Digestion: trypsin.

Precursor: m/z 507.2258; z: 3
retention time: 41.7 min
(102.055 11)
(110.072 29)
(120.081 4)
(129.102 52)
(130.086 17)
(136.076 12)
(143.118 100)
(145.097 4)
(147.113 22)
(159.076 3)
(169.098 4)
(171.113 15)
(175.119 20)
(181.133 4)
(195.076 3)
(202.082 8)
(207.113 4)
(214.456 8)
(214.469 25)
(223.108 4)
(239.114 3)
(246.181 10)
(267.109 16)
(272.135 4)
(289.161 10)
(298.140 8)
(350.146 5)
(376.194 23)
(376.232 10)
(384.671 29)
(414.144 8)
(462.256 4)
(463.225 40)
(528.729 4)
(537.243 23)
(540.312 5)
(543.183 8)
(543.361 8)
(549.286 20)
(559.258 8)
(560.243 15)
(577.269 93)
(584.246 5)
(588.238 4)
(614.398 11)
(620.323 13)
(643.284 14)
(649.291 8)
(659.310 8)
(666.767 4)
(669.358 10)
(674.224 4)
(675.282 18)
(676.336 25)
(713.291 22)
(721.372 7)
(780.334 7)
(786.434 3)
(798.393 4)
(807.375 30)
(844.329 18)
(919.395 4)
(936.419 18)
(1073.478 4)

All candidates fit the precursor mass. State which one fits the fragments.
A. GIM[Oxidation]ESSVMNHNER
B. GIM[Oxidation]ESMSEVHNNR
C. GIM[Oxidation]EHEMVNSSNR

Candidate C.

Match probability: 0.99
Annotated peaks: 143.118 is a2+; 577.269 is y5+; 463.225 is y4+; 807.375 is y7+; 110.072 is imm. H; 676.336 is y6+; 376.194 is y3+; 537.243 is y9++; 713.291 is b6+; 175.119 is y1+; 675.282 is y11++; 936.419 is y8+; 844.329 is b7+; 267.109 is internal EH; 171.113 is b2+; 560.243 is y5-NH3+; 643.284 is y11-CH4SO++; 102.055 is imm. E; 289.161 is y2+; 543.183 is internal M[Oxidation]EHE; 649.291 is b6-CH4SO+; 659.310 is y6-NH3+; 414.144 is internal M[Oxidation]EH; 559.258 is y5-H2O+; 202.082 is internal NS; 780.334 is b7-CH4SO+; 584.246 is b5+; 223.108 is y4-H2O++; 272.135 is y2-NH3+; 528.729 is y9-NH3++; 919.395 is y8-NH3+; 1073.478 is y9+; 666.767 is y11-NH3++; 239.114 is internal EH-CO